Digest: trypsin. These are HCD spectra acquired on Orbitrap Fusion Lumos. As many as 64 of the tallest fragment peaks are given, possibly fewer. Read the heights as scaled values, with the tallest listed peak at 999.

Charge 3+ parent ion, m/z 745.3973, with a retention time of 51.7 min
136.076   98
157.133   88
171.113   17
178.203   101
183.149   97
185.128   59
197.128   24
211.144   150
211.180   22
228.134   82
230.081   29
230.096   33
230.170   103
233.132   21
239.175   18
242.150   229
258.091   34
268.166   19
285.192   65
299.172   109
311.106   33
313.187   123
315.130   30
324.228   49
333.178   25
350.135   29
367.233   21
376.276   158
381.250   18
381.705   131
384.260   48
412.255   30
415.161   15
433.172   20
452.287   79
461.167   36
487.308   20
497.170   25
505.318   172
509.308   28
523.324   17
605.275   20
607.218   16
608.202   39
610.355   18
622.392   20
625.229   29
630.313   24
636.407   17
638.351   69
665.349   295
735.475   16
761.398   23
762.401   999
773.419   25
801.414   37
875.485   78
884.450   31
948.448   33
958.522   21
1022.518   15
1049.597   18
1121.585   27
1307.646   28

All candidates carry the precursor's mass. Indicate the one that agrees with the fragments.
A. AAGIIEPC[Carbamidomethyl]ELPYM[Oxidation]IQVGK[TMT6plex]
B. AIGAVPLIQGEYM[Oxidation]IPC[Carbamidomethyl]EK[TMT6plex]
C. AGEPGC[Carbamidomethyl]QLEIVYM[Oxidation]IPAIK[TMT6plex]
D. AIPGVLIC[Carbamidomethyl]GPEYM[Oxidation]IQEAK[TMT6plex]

Final answer: B, AIGAVPLIQGEYM[Oxidation]IPC[Carbamidomethyl]EK[TMT6plex]. Compare the matched b and y ions: 2 for A, 16 for B, 1 for C and 2 for D.

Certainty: 99%
Identified fragments: imm. Y 136.076; a2+ 157.133; IG internal 171.113; PL-CO internal 183.149; b2+ 185.128; VP internal 197.128; PL internal 211.144; GAV internal 228.134; PC[Carbamidomethyl]-CO internal 230.096; tag ion 230.170; b3+ 242.150; PC[Carbamidomethyl] internal 258.091; AVP internal 268.166; a4+ 285.192; IQG internal 299.172; YM[Oxidation] internal 311.106; b4+ 313.187; QGE internal 315.130; PLI internal 324.228; y3++ 333.178; GEY internal 350.135; y1+ 376.276; AVPL internal 381.250; y4++ 381.705; a5+ 384.260; b5+ 412.255; PLIQ internal 452.287; y2-H2O+ 487.308; GEYM[Oxidation] internal 497.170; y2+ 505.318; b6+ 509.308; b7+ 622.392; PLIQGE internal 638.351; y3+ 665.349; b8+ 735.475; y4+ 762.401; y5+ 875.485; y6-CH4SO+ 958.522; y6+ 1022.518; b11+ 1049.597; y7-CH4SO+ 1121.585; y9-CH4SO+ 1307.646